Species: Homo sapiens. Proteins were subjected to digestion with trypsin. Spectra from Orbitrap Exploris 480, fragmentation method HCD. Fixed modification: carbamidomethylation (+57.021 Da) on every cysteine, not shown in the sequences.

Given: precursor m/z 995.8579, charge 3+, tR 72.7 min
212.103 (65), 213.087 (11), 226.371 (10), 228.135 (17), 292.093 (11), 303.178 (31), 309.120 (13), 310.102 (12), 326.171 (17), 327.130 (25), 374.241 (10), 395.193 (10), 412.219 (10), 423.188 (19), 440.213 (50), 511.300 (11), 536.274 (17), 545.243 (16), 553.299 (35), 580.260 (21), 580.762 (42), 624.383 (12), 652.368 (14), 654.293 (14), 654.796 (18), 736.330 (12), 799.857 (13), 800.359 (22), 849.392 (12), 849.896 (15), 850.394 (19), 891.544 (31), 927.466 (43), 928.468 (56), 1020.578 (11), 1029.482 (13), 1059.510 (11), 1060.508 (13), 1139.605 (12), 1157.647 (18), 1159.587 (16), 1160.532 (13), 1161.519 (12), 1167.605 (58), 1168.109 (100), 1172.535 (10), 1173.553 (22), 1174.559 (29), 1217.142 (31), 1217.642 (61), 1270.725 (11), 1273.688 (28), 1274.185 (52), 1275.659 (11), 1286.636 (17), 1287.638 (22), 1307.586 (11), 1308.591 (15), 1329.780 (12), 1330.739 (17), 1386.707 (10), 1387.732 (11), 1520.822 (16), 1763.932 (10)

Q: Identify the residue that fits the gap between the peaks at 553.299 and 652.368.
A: Gap of 99.069 observed, consistent with residue mass 99.068 for valine (V).

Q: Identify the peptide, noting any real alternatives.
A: NPDILVGENDLTALSYLHEPAVLHNLK - 0.99

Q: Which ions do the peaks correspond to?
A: 212.103 (b2+), 309.120 (b3-H2O+), 310.102 (b3-NH3+), 326.171 (internal PDI), 327.130 (b3+), 374.241 (y3+), 412.219 (a4+), 423.188 (b4-NH3+), 440.213 (b4+), 511.300 (y4+), 536.274 (b5-NH3+), 553.299 (b5+), 624.383 (y5+), 652.368 (b6+), 891.544 (y8+), 1020.578 (y9+), 1157.647 (y10+), 1167.605 (y21++), 1168.109 (y21++ isotope), 1217.142 (y22++), 1217.642 (y22++ isotope), 1270.725 (y11+), 1273.688 (y23++), 1274.185 (y23++ isotope), 1387.732 (y25++), 1520.822 (y13+)

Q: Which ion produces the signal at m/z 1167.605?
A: m/z 1167.605 represents y21++, namely the last 21 residues (GENDLTALSYLHEPAVLHNLK), charge 2+.